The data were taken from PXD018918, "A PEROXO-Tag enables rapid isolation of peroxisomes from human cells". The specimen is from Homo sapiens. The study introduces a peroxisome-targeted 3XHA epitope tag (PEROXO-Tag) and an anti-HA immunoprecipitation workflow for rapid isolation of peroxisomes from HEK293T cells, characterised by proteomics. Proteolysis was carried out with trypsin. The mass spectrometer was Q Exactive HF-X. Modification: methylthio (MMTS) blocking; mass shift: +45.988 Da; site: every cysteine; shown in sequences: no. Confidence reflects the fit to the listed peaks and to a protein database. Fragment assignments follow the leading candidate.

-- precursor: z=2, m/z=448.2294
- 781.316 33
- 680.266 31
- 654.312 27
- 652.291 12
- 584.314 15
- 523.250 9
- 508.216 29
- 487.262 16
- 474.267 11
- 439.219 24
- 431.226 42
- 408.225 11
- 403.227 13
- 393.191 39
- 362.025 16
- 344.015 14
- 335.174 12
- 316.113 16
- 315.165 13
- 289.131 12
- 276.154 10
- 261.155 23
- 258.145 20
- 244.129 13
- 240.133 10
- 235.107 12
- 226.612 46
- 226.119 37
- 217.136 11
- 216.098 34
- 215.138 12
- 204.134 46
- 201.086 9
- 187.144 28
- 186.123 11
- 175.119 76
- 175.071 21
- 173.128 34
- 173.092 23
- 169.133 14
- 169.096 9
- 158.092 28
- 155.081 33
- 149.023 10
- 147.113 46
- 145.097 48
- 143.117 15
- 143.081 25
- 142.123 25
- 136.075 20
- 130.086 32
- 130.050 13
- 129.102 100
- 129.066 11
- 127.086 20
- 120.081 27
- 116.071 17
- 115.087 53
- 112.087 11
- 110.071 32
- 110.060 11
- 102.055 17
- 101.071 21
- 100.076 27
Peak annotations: y1 +K at 147.11, y2 +E at 276.15, y3 +Y at 439.22, y5 +SQ at 654.31, b2 +AA at 143.08, y1-H2O at 129.10, y1-NH3 at 130.09, y2-H2O at 258.15, a2 at 115.09, imm(Q) at 101.07, imm(E) at 102.06, imm(Y) at 136.08
Call: AAVSQYEK, probability 99%
Modified residues: none | Molecular formula: C39H62N10O14 | Mass error: -0.5 ppm | Backbone bonds with an ion: 5 of 7 | Protein: Cytoplasmic dynein 2 heavy chain 1 (DYNC2H1, Q8NCM8) | Protein positions: 383-390 | Protein's organism: Homo sapiens